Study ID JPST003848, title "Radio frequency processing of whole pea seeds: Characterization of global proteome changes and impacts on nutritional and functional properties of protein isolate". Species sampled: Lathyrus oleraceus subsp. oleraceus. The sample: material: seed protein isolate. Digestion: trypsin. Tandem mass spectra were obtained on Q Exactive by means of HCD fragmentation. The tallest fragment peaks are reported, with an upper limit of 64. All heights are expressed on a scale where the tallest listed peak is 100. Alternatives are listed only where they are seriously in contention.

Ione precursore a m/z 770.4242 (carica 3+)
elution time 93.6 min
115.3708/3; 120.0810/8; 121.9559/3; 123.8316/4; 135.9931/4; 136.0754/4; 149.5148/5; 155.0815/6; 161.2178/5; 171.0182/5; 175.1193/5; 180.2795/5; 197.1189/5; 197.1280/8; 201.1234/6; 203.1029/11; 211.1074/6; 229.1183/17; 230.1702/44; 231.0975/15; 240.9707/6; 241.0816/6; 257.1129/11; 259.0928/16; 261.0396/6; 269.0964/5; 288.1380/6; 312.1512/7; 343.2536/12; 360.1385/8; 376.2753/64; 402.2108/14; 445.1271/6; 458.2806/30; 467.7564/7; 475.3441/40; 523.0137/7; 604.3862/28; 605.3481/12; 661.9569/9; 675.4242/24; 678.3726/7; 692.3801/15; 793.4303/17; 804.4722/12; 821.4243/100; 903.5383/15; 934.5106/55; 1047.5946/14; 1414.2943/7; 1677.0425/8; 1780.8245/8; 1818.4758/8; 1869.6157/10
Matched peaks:
376.2753  y1
475.3441  y2
604.3862  y3
675.4242  y4
804.4722  y5
903.5383  y6
343.2536  b1
458.2806  b2
605.3481  b3
692.3801  b4
821.4243  b5
934.5106  b6
1047.5946  b7
793.4303  a5
201.1234  int EV-CO
203.1029  int TE-CO
211.1074  int EV-H2O
229.1183  int EV
231.0975  int TE
241.0816  int EE-H2O
259.0928  int EE
360.1385  int TEE
120.0810  imm(F)
230.1702  whole tag
Match: [+229.1629]-LDFSEILTEEVEAEVK[+229.1629]
How sure: confident, 99%
Other contenders: none close
Modified residues: a TMT 6/10/11-plex tag on the N-terminus and a TMT 6/10/11-plex tag on K16 | Molecular formula: C98[13C]8H171N19[15N]2O35 | Precursor error: +2.3 ppm | Bonds covered: 13 of 15 | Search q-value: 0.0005